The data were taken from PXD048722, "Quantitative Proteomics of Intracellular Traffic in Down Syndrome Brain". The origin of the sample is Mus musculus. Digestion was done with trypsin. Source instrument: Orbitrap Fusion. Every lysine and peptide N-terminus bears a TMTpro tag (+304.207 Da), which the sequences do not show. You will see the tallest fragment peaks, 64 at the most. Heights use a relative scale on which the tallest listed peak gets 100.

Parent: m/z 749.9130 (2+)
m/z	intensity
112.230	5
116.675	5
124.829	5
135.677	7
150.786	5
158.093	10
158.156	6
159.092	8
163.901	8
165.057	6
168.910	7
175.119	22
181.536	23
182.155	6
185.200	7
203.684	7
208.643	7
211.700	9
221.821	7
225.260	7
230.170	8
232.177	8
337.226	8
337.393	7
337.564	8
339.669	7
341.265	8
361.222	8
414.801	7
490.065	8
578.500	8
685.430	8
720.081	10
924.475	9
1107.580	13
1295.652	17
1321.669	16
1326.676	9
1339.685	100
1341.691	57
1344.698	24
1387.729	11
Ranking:
1) SAWSSTLTVSR: 90%
Theoretical neutral mass: 1497.8112 Da
Precursor error: +0.2 ppm
Explained intensity: 13%
Bond coverage: 4 of 10
Protein: Disks large-associated protein 1 (Dlgap1, Q9D415)
Location: 283-293
Residues the ladder does not order: A2-T6, L7-T8, V9-S10
Fragment annotation:
175.119: y1 +R
361.222: y3 +VS
1107.580: y10
924.475: b6
158.093: y1-NH3
159.092: Imm-W